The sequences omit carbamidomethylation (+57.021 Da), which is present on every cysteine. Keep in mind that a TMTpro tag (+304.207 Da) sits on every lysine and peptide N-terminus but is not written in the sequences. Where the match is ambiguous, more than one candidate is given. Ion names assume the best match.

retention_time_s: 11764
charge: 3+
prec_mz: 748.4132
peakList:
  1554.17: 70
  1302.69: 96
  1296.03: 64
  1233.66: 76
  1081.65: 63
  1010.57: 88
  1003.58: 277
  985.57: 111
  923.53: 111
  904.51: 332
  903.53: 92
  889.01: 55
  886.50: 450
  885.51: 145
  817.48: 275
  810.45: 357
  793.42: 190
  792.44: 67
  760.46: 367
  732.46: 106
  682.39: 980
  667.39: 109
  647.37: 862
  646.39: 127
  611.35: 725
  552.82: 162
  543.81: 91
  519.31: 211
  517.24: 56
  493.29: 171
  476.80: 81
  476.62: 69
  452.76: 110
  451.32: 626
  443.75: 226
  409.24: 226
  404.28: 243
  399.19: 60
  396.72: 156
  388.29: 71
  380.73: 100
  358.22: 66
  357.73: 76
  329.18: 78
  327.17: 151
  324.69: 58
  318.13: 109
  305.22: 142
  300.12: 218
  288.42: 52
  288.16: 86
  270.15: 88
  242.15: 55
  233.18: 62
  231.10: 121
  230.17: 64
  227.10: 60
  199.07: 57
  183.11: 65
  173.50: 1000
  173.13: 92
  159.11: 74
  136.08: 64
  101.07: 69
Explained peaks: {"imm Q": 101.07, "int. TE": 231.10, "int. QI": 242.15, "int. SVT-H2O": 270.15, "int. SVT": 288.16, "int. TES-H2O": 300.12, "cleaved tag": 305.22, "int. TES": 318.13, "int. SLQ": 329.18, "b1": 404.28, "y1": 451.32, "b2": 519.31, "y2": 611.35, "b3": 647.37, "y3": 682.39, "a4": 732.46, "b4": 760.46, "y4-H2O": 792.44, "y4-NH3": 793.42, "y4": 810.45, "b5": 817.48, "b6-H2O": 886.50, "b6": 904.51, "y5": 923.53, "b7-H2O": 985.57, "b7": 1003.58, "y6": 1010.57, "b9": 1233.66, "b10-H2O": 1302.69}
Leading candidate: VN[Deamidated]QIGSVTESLQACK
Estimated confidence: 50%
Alternatives: VN[Deamidated]QIGSVTESIQACK 50%
Mass alone cannot separate the I and L versions.

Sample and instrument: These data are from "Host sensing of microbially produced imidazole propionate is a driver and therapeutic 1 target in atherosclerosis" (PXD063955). The sample was sourced from Mus musculus. enzyme=trypsin. Measured on Orbitrap Fusion (HCD).